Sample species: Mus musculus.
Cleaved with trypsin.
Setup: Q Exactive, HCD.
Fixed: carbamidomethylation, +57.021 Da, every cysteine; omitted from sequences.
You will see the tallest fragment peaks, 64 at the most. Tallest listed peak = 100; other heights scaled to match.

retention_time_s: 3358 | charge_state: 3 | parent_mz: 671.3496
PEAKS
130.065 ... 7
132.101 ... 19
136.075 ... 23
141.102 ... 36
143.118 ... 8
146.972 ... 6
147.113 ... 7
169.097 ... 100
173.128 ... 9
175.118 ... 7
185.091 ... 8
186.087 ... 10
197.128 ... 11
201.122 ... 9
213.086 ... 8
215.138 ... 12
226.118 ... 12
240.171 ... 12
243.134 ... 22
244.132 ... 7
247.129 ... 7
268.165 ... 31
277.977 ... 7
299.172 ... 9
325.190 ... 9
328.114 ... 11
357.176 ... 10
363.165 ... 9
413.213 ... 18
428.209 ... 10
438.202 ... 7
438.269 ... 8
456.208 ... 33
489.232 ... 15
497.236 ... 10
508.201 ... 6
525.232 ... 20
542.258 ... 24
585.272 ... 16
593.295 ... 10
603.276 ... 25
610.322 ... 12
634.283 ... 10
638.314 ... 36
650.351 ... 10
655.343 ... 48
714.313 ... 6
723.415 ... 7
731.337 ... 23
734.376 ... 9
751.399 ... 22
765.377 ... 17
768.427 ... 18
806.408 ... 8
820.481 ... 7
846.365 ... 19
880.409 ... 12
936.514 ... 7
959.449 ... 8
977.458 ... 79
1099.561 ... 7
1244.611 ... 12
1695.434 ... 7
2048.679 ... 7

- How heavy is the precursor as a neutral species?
  The expression (m/z − 1.00728) × 3 evaluates to 2011.027 Da.

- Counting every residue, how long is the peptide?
  It has 18 residues.

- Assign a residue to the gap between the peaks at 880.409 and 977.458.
  The step is 97.049; proline (P) has residue mass 97.053 and matches it.

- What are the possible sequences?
  IENANLIPAVPDDKFQDL
Match confidence: 99%

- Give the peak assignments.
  [(169.097, "PA internal"), (977.458, "y8"), (655.343, "b6"), (638.314, "b6-NH3"), (141.102, "PA-CO internal"), (456.208, "PDDK internal"), (268.165, "PAV internal"), (603.276, "PDDKF internal"), (542.258, "b5"), (731.337, "PDDKFQ internal"), (751.399, "b7-NH3"), (243.134, "b2"), (525.232, "b5-NH3"), (132.101, "y1"), (413.213, "NANL internal"), (768.427, "b7"), (765.377, "y6"), (489.232, "y8(2+)"), (215.138, "a2"), (880.409, "y7"), (1244.611, "y11"), (197.128, "VP internal"), (328.114, "PDD internal"), (650.351, "y5"), (428.209, "b4"), (186.087, "NA internal"), (357.176, "b3"), (299.172, "ANL internal"), (213.086, "PD internal"), (438.269, "NLIP internal"), (959.449, "y8-H2O"), (185.091, "PD-CO internal"), (936.514, "b9"), (247.129, "y2")]